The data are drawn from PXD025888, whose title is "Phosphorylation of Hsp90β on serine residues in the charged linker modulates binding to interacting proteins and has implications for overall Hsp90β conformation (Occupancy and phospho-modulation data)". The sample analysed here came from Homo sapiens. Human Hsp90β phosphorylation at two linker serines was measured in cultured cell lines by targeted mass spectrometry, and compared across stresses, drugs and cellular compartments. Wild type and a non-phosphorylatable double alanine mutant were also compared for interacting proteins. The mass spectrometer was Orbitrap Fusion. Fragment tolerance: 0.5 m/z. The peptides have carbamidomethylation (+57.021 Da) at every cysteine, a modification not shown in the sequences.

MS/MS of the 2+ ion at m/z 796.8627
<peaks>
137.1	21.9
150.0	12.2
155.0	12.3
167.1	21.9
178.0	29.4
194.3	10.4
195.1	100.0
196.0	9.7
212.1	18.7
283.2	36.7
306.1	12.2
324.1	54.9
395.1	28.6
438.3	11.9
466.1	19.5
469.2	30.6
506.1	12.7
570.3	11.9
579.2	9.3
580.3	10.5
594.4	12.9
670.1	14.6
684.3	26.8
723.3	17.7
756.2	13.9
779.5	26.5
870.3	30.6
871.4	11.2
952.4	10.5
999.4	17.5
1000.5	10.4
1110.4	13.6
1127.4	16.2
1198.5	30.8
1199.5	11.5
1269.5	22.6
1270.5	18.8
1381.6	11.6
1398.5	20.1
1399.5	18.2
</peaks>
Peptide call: GHEAAQEWSQGEAGK(+8) (secure)
Molecular formula: C60[13C]6H97N19[15N]2O25; Calculated mass: 1591.7106 Da; Error: +0.1 ppm; Cleavages seen: 11 of 14; Protein: Speckle targeted PIP5K1A-regulated poly(A) polymerase (TUT1, Q9H6E5); Protein's organism: Homo sapiens
Ion assignments:
137.1 y1-H2O
155.0 y1
167.1 a2
178.0 b2-NH3
195.1 b2
212.1 y2
283.2 y3
306.1 b3-H2O
324.1 b3
395.1 b4
466.1 b5
469.2 y5
579.2 y6-H2O
580.3 y6-NH3
594.4 b6
684.3 y7
723.3 b7
870.3 y8
871.4 y8 13C
999.4 y9
1000.5 y9 13C
1110.4 y10-NH3
1127.4 y10
1198.5 y11
1199.5 y11 13C
1269.5 y12
1270.5 y12 13C
1381.6 b13
1398.5 y13
1399.5 y13 13C